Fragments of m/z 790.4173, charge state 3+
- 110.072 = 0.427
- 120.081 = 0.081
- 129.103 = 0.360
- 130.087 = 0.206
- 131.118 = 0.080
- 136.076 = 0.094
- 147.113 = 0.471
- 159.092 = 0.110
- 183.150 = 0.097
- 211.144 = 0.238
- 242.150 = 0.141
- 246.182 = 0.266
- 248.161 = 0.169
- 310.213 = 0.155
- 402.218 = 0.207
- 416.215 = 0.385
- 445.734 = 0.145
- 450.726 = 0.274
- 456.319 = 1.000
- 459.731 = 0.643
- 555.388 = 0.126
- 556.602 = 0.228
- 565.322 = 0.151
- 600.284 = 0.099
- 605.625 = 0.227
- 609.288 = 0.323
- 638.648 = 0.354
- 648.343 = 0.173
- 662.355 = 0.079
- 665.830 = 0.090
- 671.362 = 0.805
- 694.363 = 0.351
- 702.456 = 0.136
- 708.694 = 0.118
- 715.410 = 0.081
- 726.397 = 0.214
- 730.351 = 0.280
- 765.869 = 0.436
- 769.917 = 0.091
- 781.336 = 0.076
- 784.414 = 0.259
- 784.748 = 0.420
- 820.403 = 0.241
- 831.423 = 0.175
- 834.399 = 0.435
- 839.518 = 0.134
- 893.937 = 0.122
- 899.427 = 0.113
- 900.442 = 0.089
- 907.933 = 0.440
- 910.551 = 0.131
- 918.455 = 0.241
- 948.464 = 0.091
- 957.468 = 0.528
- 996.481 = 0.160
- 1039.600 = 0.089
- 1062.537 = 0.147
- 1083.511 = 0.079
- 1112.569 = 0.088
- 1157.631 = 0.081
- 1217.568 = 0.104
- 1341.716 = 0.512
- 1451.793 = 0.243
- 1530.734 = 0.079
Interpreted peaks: 147.113: y1, 246.182: y2, 456.319: y4, 555.388: y5, 702.456: y6, 839.518: y7, 910.551: y8, 1039.600: y9, 1451.793: y13, 726.397: y13^2, 769.917: y14^2, 565.322: b5, 694.363: b6, 831.423: b7, 416.215: b7^2, 918.455: b8, 459.731: b8^2, 1217.568: b11, 609.288: b11^2, 665.830: b12^2, 730.351: b13^2, 1530.734: b14, 765.869: b14^2, 834.399: b15^2, 907.933: b16^2, 957.468: b17^2, 1062.537: b19^2, 129.103: y1-H2O, 130.087: y1-NH3, 900.442: b8-H2O, 450.726: b8-H2O^2, 600.284: b11-H2O^2, 899.427: b16-NH3^2, 948.464: b17-H2O^2, 784.414: prec-H2O^3, 784.748: prec-NH3^3, 183.150: internal-PL-CO, 211.144: internal-PL, 310.213: internal-VPL, 110.072: imm. H, 120.081: imm. F
Leading candidate: RAISHEHSPSDLEAHFVPLVK [99%]
Modifications: none
Calculated mass: 2368.2288 Da
Mass error: +0.5 ppm
Cleavages seen: 13 of 20
Protein's organism: Homo sapiens
Order taken from the database: R1-H5, P9-D11, P18-L19

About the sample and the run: Taxonomy: Homo sapiens. Sample details: material: bladder tissue; method: LC-MS/MS, Q Exactive HF. The experiment used HCD for fragmentation.